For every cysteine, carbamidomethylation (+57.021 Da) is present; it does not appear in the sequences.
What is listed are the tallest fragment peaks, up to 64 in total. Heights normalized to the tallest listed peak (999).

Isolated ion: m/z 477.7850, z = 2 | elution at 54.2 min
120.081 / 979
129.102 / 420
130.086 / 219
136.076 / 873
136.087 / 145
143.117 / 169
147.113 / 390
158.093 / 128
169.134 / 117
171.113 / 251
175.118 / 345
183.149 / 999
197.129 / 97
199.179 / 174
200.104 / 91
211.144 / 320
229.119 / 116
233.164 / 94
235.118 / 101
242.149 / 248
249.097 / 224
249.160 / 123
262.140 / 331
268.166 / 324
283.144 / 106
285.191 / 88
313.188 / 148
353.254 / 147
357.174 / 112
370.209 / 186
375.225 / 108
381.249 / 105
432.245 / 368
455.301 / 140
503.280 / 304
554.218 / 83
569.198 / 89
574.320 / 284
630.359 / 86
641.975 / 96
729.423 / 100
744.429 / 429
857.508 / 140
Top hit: PLGLAAGLDK - 99%
Modified residues: none
Precursor error: +0.9 ppm
Bonds covered: 9 of 9
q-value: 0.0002
Termini: one end was not made by the enzyme
Fragment annotation: 129.10 = y1-H2O; 130.09 = y1-NH3; 143.12 = int(LG-CO); 147.11 = y1; 171.11 = int(LG); 183.15 = a2; 200.10 = int(AAG); 211.14 = b2; 229.12 = int(LD); 242.15 = int(GLA); 262.14 = y2; 268.17 = b3; 313.19 = int(GLAA); 353.25 = a4; 357.17 = int(AGLD); 375.23 = y3; 381.25 = b4; 432.25 = y4; 503.28 = y5; 574.32 = y6; 744.43 = y8; 857.51 = y9

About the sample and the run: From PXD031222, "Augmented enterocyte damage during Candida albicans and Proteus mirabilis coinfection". The study covers Candida albicans and Proteus mirabilis HI4320. Sample details: strain: HI4320; medium: KBM cell culture medium; treatment: none (unconditioned medium); time: 5 h. Protease for the digest: trypsin. Source instrument: Q Exactive HF.